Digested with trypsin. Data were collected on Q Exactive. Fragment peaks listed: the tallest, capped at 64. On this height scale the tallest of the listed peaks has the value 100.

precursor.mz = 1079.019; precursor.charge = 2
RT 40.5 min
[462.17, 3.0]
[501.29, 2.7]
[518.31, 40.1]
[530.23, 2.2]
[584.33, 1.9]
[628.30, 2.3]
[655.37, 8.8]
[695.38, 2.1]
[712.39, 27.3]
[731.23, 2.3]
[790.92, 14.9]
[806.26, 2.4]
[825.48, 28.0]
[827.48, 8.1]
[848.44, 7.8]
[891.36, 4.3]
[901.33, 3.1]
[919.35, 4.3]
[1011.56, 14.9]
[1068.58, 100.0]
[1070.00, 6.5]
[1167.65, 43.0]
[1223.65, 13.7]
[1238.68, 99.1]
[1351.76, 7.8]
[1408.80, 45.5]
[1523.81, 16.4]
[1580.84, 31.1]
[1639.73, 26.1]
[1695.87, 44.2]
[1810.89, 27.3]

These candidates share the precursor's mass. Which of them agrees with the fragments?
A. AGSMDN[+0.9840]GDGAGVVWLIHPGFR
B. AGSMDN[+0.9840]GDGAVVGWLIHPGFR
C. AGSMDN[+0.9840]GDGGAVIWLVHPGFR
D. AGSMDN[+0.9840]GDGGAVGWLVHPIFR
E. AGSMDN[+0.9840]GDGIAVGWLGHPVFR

It's E: AGSMDN[+0.9840]GDGIAVGWLGHPVFR. For the b and y ions, the match counts are 10 for A, 10 for B, 13 for C, 10 for D and 21 for E.

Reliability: 99%
Interpreted peaks: 518.31 is y4, 655.37 is y5, 712.39 is y6, 825.48 is y7, 1011.56 is y8, 1068.58 is y9, 1167.65 is y10, 584.33 is y10++, 1238.68 is y11, 1351.76 is y12, 1408.80 is y13, 1523.81 is y14, 1580.84 is y15, 790.92 is y15++, 1695.87 is y16, 848.44 is y16++, 1810.89 is y17, 462.17 is b5, 806.26 is b9, 919.35 is b10, 1639.73 is b17, 501.29 is y4-NH3, 731.23 is b8-H2O, 901.33 is b10-H2O, 891.36 is a10, 1070.00 is prec-H2O++